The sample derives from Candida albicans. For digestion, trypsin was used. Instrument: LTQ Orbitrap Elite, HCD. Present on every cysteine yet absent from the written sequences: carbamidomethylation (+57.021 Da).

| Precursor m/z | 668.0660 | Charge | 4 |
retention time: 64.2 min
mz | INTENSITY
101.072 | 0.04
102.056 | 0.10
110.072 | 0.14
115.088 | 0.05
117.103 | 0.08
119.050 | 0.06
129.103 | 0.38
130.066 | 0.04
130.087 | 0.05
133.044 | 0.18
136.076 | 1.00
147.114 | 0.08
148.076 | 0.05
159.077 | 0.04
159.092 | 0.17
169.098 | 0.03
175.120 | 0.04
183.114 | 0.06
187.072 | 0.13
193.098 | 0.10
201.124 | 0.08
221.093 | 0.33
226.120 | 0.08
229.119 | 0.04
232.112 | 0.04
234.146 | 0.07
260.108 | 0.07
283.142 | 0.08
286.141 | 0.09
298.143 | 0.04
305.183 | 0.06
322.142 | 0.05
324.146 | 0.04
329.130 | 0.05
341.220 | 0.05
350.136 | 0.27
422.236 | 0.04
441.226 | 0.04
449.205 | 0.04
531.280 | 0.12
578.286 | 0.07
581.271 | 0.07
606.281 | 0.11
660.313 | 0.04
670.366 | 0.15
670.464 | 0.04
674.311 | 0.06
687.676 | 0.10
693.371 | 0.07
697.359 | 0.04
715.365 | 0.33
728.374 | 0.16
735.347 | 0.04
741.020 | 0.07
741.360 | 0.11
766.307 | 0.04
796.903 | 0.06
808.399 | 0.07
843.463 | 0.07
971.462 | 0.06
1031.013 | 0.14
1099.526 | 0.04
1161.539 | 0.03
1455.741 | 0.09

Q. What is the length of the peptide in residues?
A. It contains 24 residues.

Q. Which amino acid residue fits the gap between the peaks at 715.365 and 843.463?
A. The observed gap, 128.098, agrees with the residue mass of lysine (K), 128.095.

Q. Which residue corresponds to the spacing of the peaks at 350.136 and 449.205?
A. The residue mass of valine (V) is 99.068, which matches the gap of 99.069.

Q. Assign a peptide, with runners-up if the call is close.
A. YGEVCPANWHPGDETIKPSPEASK, probability 0.99

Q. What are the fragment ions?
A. 102.056 -> immonium E | 110.072 -> immonium H | 129.103 -> y(1)-H2O | 130.087 -> y(1)-NH3 | 133.044 -> immonium C(cam) | 136.076 -> immonium Y | 147.114 -> y(1) | 159.077 -> int. AS | 159.092 -> immonium W | 169.098 -> int. PA | 187.072 -> int. GE | 193.098 -> a(2) | 201.124 -> int. EV-CO | 221.093 -> b(2) | 229.119 -> int. EV | 232.112 -> int. VC-CO | 234.146 -> y(2) | 260.108 -> int. VC | 283.142 -> int. PAN | 286.141 -> int. GEV | 298.143 -> int. PEA | 305.183 -> y(3) | 322.142 -> a(3) | 324.146 -> int. WH | 329.130 -> int. CPA | 350.136 -> b(3) | 422.236 -> y(8)++ | 449.205 -> b(4) | 531.280 -> y(5) | 606.281 -> int. PANWH | 687.676 -> y(19)+++ | 697.359 -> y(7)-H2O | 715.365 -> y(7) | 728.374 -> y(14)++ | 741.020 -> y(20)+++ | 741.360 -> y(20)+++ 13C | 796.903 -> y(15)++ | 843.463 -> y(8) | 1031.013 -> y(19)++ | 1455.741 -> y(14)

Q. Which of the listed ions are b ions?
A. b2, b3 and b4.